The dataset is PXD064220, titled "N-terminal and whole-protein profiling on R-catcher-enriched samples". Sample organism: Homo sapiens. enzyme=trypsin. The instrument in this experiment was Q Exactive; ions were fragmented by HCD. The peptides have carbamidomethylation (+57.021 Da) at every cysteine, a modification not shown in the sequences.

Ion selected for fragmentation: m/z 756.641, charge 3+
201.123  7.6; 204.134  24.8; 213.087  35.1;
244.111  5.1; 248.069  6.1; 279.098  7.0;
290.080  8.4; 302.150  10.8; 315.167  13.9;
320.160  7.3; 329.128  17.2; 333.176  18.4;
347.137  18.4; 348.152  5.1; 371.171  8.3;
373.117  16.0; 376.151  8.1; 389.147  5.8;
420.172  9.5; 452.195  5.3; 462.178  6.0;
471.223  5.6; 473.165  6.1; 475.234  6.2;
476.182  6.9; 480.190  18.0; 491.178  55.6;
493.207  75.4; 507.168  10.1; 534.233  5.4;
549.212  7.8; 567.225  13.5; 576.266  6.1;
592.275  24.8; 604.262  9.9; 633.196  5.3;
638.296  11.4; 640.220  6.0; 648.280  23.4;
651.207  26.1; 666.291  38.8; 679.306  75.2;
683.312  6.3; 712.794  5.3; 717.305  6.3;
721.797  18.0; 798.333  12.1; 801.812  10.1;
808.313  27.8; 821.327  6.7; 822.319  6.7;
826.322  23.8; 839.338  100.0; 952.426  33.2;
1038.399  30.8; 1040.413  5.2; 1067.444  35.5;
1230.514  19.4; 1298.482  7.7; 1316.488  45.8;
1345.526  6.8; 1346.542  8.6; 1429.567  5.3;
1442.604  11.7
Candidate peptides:
1) [Formyl]-YKCSVCPDYDLCSVCEGK	probable
Mods: formylation on the N-terminus | Molecular formula: C93H142N24O34S4 | Calculated monoisotopic mass: 2266.9003 Da | Share of listed intensity explained: 89% | Protein match: Sequestosome-1 (SQSTM1, Q13501) | Protein positions: 140-157 | Taxon: Homo sapiens | Measured neutral mass: 2266.901 Da | Order not shown by the fragments: Y1-K2, G17-K18
Peak labels:
- y(2), 204.13
- internal PD, 213.09
- internal CS, 248.07
- internal DY, 279.10
- internal CE, 290.08
- b(2)-H2O, 302.15
- y(3)-H2O, 315.17
- b(2), 320.16
- internal CSV-H2O, 329.13
- y(3), 333.18
- internal CSV, 347.14
- internal CPD, 373.12
- internal PDY, 376.15
- internal DLC, 389.15
- y(7) 2+, 420.17
- a(3), 452.20
- b(3)-H2O, 462.18
- internal KCSV, 475.23
- y(4)-NH3, 476.18
- b(3), 480.19
- internal PDYD, 491.18
- y(4), 493.21
- internal CSVC, 507.17
- y(9) 2+, 534.23
- b(4)-H2O, 549.21
- b(4), 567.23
- y(5), 592.28
- internal PDYDL, 604.26
- a(5), 638.30
- b(5)-H2O, 648.28
- b(5), 666.29
- y(6), 679.31
- y(12)-H2O 2+, 712.79
- y(12) 2+, 721.80
- y(13) 2+, 801.81
- b(6)-H2O, 808.31
- y(7)-H2O, 821.33
- y(7)-NH3, 822.32
- b(6), 826.32
- y(7), 839.34
- y(8), 952.43
- b(8), 1038.40
- y(9), 1067.44
- y(10), 1230.51
- b(10)-H2O, 1298.48
- b(10), 1316.49
- y(11), 1345.53
- b(11), 1429.57
- y(12), 1442.60